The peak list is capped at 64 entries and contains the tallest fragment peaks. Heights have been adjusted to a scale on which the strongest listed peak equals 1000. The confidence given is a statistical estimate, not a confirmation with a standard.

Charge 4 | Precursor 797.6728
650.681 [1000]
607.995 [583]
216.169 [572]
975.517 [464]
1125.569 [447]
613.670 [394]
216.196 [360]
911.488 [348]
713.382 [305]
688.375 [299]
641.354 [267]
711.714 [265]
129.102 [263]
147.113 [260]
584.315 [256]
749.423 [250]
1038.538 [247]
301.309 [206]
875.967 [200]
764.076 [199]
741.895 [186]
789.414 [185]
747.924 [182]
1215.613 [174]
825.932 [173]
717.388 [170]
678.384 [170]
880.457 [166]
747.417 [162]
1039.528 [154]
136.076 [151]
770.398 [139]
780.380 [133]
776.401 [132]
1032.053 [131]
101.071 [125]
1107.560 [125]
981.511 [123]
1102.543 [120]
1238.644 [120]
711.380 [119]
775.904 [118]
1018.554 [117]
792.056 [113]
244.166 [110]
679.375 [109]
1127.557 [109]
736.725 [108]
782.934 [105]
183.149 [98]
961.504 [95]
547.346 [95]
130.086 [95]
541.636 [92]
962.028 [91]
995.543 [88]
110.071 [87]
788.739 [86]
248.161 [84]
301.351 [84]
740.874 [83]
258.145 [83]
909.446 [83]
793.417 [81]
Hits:
  SVFRSVQVSRLPHAGEAQLSGTMAMTVVTK (very likely, 90%)
Elemental formula: C137H231N41O42S2
Monoisotopic mass: 3186.6642 Da
Error: -0.7 ppm
Share of listed intensity explained: 54%
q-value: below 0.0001
Protein: Phosphofurin acidic cluster sorting protein 1 (Pacs1, Q8K212)
Protein's organism: Mus musculus
Order not shown by the fragments: S1-H13, G15-E16, T26-V28
Peak labels:
101.071	imm. Q
110.071	imm. H
129.102	y(1)-H2O
130.086	y(1)-NH3
147.113	y(1)
248.161	y(2)
258.145	internal-LSG
547.346	y(5)
584.315	b(16)^3
607.995	b(17)^3
650.681	b(18)^3
678.384	y(6)
688.375	b(19)^3
717.388	b(20)^3
747.417	b(13)^2
747.924	b(13)^2 M+1
749.423	y(7)
782.934	b(14)^2
793.417	p-NH3^4
875.967	b(16)^2
880.457	y(8)
911.488	b(17)^2
975.517	b(18)^2
981.511	y(9)
1032.053	b(19)^2
1038.538	y(10)
1107.560	y(11)-H2O
1125.569	y(11)
1238.644	y(12)

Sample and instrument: Sample origin: Mus musculus. The proteins underwent trypsin digestion. Measured on Q Exactive HF (HCD).